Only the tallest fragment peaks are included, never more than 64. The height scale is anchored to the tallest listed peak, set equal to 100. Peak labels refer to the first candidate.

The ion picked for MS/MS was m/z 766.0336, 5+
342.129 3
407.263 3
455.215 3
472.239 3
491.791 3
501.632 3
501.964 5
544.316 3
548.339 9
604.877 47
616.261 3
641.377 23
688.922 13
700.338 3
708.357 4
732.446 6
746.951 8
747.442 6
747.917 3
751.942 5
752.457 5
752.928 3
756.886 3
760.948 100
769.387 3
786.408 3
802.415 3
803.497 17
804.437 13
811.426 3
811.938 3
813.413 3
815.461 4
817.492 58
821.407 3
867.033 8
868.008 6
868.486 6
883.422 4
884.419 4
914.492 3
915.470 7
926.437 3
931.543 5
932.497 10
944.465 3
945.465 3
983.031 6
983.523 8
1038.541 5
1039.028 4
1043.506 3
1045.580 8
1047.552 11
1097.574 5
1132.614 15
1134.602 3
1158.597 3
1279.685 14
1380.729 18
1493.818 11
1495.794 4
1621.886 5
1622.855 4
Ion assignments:
mz,ion
407.263,y3 +FLK
544.316,y4 +H
641.377,y5 +P
804.437,y6 +Y
932.497,y7 +Q
1045.580,y8 +L
1132.614,y9 +S
1279.685,y10 +F
1380.729,y11 +T
1493.818,y12 +L
1621.886,y13 +Q
811.426,y13(2+)
983.031,y16(2+) +TEL
1047.552,y17(2+) +E
491.791,b8(2+)
548.339,b9(2+) +I
604.877,b10(2+) +L
688.922,b12(2+) +PA
732.446,b13(2+) +S
760.948,b14(2+) +G
817.492,b15(2+) +L
867.033,b16(2+) +V
931.543,b17(2+) +E
915.470,y7-17
1038.541,y17-18(2+)
1039.028,y17-17(2+)
751.942,b14-18(2+)
472.239,internal TELQ
Possible identities:
1. RILRSNEIILPASGLVETELQLTFSLQYPHFLK	very high
Chemical formula: C177H285N45O49
Intensity explained: 73%
Bonds covered: 20 of 32
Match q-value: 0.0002
Protein's organism: Mus musculus
Neutral mass: 3825.132 Da

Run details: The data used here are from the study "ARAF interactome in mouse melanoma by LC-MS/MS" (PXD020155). Sample: Mus musculus. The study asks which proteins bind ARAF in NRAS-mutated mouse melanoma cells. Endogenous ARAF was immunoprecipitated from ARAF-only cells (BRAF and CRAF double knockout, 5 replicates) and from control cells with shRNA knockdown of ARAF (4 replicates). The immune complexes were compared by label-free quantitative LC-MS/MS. The sample: strain: NRAS-mutated mouse melanoma cells; material: cultured melanoma cells; medium: HAM F-12 with 10% fetal bovine serum; extract: anti-ARAF immunoprecipitation, on-bead tryptic digest. Enzymatic digestion was performed using trypsin. The instrument was Q Exactive HF-X, and the fragmentation method was HCD.